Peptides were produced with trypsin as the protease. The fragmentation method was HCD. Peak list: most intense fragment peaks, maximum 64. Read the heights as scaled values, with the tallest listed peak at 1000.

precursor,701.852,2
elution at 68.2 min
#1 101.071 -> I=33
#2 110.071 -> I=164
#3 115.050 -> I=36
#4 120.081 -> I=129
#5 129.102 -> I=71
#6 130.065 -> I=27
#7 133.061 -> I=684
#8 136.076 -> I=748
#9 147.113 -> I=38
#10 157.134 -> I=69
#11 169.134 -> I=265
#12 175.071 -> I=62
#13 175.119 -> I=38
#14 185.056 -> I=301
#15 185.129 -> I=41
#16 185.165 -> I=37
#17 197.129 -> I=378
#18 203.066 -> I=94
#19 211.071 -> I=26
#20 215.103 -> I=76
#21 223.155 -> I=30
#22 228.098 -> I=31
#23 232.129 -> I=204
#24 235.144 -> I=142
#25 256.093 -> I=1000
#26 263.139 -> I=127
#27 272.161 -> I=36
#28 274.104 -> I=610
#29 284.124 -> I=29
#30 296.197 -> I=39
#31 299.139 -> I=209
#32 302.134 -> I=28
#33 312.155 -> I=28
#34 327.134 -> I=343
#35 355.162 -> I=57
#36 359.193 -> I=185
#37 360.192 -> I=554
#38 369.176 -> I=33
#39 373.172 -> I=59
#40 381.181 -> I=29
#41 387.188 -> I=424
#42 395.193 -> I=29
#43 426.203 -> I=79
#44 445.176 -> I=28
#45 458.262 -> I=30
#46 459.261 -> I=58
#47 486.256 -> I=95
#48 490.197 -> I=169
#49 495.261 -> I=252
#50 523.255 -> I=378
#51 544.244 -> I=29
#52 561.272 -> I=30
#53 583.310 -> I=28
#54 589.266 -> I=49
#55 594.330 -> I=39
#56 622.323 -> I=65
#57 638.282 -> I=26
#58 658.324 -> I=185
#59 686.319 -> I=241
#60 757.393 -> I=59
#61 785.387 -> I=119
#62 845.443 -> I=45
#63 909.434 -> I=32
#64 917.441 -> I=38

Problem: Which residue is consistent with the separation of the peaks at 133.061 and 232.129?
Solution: The gap comes to 99.068. The residue that fits is valine (V), residue mass 99.068.

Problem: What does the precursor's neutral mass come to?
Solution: 1401.689 Da, obtained as 2 × (m/z − 1.00728).

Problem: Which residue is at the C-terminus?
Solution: Asparagine (N).

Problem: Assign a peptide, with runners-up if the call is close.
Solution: DSAIVPVYYYVN
Confidence in the match: 99%

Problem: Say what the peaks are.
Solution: b3-H2O+ (256.093), imm(Y) (136.076), y1+ (133.061), b3+ (274.104), int(PVY) (360.192), b4+ (387.188), int(VP) (197.129), int(PVYY) (523.255), int(YY) (327.134), b2-H2O+ (185.056), int(VP-CO) (169.134), int(PVYYY) (686.319), int(YY-CO) (299.139), y2+ (232.129), a4+ (359.193), int(YYY) (490.197), int(VY-CO) (235.144), int(VY) (263.139), int(PVYYYV) (785.387), b5+ (486.256), b2+ (203.066), int(VYY) (426.203), y2-NH3+ (215.103), int(AI-CO) (157.134), a2+ (175.071), int(VPVY) (459.261), int(VYYY) (589.266), b8+ (845.443), int(AI) (185.129), int(VPV) (296.197), y7+ (917.441), y1-H2O+ (115.050), int(SAI) (272.161), b4-H2O+ (369.176), a5+ (458.262), y3+ (395.193), b6+ (583.310)

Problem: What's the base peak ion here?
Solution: Peak m/z 256.093 -> b3-H2O+: the first 3 residues (DSA), charge 1+ after loss of water.